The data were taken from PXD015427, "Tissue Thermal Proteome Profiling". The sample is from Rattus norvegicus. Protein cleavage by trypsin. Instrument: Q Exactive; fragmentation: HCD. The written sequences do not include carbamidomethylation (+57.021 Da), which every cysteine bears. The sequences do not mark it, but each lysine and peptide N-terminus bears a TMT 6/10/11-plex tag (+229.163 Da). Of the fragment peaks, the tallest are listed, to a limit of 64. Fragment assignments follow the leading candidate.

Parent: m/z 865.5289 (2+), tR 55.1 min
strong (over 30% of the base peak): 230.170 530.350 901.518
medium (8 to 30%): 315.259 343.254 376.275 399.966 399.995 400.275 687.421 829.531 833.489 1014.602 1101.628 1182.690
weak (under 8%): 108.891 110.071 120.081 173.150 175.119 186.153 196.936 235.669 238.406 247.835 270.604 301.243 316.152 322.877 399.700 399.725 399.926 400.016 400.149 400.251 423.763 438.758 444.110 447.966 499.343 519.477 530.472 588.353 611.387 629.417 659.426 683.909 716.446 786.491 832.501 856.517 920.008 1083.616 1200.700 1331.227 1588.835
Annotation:
230.170,cleaved tag
315.259,a1
316.152,int DLS
343.254,b1
376.275,y1
400.275,b2
530.350,y3
588.353,b4
629.417,y4
659.426,a5
687.421,b5
716.446,y5
786.491,b6
829.531,y6
856.517,prec-18^2
901.518,b7
1014.602,b8
1083.616,b9-18
1101.628,b9
1182.690,b10-18
1200.700,b10
Likeliest peptide: LGSTVVDLSVPGK (prob. 0.99)
Monoisotopic mass: 1729.0391 Da | Share of listed intensity explained: 68% | Bonds covered: 10 of 12 | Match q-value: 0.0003 | Taxon: Rattus norvegicus | Order taken from the database: S3-T4, P11-G12